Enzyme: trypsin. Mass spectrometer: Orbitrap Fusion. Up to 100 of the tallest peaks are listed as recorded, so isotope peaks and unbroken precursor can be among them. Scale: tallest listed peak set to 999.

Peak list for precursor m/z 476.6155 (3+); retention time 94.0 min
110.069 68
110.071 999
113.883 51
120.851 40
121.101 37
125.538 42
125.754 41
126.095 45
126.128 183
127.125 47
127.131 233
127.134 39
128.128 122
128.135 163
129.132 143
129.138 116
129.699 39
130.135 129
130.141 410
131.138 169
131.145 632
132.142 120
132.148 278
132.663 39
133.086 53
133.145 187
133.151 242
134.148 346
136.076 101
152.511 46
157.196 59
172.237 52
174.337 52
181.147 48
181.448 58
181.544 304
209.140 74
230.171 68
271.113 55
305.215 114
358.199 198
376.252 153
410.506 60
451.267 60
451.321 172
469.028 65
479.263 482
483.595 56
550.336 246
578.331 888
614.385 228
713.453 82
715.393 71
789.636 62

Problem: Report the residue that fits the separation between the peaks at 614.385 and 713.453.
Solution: The observed gap, 99.068, agrees with the residue mass of valine (V), 99.068.

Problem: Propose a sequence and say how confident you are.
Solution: (tmtpro)-ACVHVYK(tmtpro) (99%)

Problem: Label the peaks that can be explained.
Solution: imm(H) at 110.071, tag reporter at 126.128, tag reporter at 127.125, tag reporter at 127.131, tag reporter at 127.134, tag reporter at 128.128, tag reporter at 128.135, tag reporter at 129.132, tag reporter at 129.138, tag reporter at 130.135, tag reporter at 130.141, tag reporter at 131.138, tag reporter at 131.145, tag reporter at 132.142, tag reporter at 132.148, tag reporter at 133.145, tag reporter at 133.151, tag reporter at 134.148, imm(Y) at 136.076, tag ion at 305.215, b4++ at 358.199, b1+ at 376.252, a2+ at 451.267, y1+ at 451.321, b2+ at 479.263, a3+ at 550.336, b3+ at 578.331, y2+ at 614.385, y3+ at 713.453, b4+ at 715.393

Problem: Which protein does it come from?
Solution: Vacuolar protein sorting-associated protein 18 homolog (Vps18, Q8R307), residues 712 to 718.

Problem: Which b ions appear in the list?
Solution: b1, b2, b3 and b4.

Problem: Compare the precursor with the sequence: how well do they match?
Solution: The calculated m/z equals 476.6157; accordingly, the error equals -0.4 ppm.

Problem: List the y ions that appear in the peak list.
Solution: y1, y2 and y3.